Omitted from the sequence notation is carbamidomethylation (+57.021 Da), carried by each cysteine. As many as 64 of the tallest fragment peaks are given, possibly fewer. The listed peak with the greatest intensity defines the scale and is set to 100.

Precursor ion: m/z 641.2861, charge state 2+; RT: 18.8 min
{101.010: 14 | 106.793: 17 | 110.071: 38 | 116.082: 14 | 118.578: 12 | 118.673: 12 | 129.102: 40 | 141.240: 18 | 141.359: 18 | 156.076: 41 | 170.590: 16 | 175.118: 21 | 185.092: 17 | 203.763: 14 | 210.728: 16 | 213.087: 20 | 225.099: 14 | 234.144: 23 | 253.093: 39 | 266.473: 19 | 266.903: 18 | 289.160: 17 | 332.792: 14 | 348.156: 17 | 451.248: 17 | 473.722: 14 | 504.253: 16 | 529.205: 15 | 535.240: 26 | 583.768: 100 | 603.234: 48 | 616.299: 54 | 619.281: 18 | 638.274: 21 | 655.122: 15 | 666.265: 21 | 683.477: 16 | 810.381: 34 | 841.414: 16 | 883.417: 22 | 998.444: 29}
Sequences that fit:
1. DPAGMGHPTENR | 99%
Modified residues: none | Theoretical neutral mass: 1280.5568 Da | Error: +0.7 ppm | Intensity explained: 40% | Species: Marchantia polymorpha | Observed mass: 1280.558 Da
Fragment ions:
| m/z | ion |
|---|---|
| 110.071 | imm(H) |
| 175.118 | y1 |
| 185.092 | a2 |
| 213.087 | b2 |
| 289.160 | y2 |
| 529.205 | b6 |
| 535.240 | y10++ |
| 583.768 | y11++ |
| 616.299 | y5 |
| 666.265 | b7 |
| 810.381 | y7 |
| 998.444 | y9 |

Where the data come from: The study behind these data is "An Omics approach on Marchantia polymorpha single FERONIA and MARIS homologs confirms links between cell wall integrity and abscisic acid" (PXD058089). The specimen is from Marchantia polymorpha. The sample: run type: fraction series; material: thallus with rhizoids; pooled conditions: Tak-1, Tak-2, Mpfer-1, Mpmri-1; extract: strong cation exchange fractionation; fraction: SCX fraction 8. Proteins were proteolysed with trypsin. Instrument = Q Exactive Plus; fragmentation = HCD.